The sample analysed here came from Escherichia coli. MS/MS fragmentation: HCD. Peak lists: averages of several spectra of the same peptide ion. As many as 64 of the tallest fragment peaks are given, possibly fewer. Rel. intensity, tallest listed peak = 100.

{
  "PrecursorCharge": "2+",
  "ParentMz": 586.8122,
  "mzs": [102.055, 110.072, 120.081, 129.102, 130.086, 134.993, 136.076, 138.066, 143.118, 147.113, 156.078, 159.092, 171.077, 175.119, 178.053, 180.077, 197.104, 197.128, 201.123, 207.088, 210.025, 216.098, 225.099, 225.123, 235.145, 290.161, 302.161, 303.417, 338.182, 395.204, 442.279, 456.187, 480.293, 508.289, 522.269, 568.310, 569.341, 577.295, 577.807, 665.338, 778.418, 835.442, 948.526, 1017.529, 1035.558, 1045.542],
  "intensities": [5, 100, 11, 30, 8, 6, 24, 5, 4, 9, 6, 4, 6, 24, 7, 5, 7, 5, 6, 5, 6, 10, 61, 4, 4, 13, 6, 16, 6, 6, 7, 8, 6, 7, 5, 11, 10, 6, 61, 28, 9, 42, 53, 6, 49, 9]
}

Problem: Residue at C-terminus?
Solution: Arginine, written R.

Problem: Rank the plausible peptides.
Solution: HSLGLGASAFGR
Conf.: confident

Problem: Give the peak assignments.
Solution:
175.119	y1
665.338	y7
778.418	y8
835.442	y9
948.526	y10
1035.558	y11
225.099	b2
338.182	b3
395.204	b4
508.289	b5
207.088	b2-H2O
197.104	a2
480.293	a5
577.807	precursor-H2O++
201.123	int. SL
216.098	int. GAS
110.072	Imm-H
120.081	Imm-F